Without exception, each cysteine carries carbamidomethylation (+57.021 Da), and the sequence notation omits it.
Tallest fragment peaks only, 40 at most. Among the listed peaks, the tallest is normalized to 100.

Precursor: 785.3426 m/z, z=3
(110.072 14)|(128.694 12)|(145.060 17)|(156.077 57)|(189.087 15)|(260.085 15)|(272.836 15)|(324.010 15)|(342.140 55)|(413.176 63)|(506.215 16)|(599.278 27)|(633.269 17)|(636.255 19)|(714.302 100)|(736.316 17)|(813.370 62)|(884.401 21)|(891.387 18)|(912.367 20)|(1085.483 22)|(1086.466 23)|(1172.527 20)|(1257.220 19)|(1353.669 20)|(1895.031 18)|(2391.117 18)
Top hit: TSPADHGGSVGSESGGSAVDSVAGEH - highly likely
Modifications: none; Formula: C93H144N30O42; Monoisotopic mass: 2353.0054 Da; Precursor error: +0.2 ppm; Share of listed intensity explained: 67%; Protein match: E3 ubiquitin-protein ligase UBR4 (UBR4, Q5T4S7); Location: 2884-2909; Residues whose order the peaks leave open: T1-S2, P3-E13, G15-S17, S21-V22, G24-E25
Explained peaks:
| m/z | ion |
|---|---|
| 156.077 | y1 |
| 342.140 | y3 |
| 413.176 | y4 |
| 599.278 | y6 |
| 714.302 | y7 |
| 813.370 | y8 |
| 884.401 | y9 |
| 1085.483 | y12 |
| 1172.527 | y13 |
| 189.087 | b2 |
| 891.387 | b10-H2O |
| 145.060 | int(GS) |
| 110.072 | imm H |

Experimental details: Sample species: Homo sapiens. Recorded for this sample: method: Q Exactive, LC-MS/MS. Fragmentation = HCD.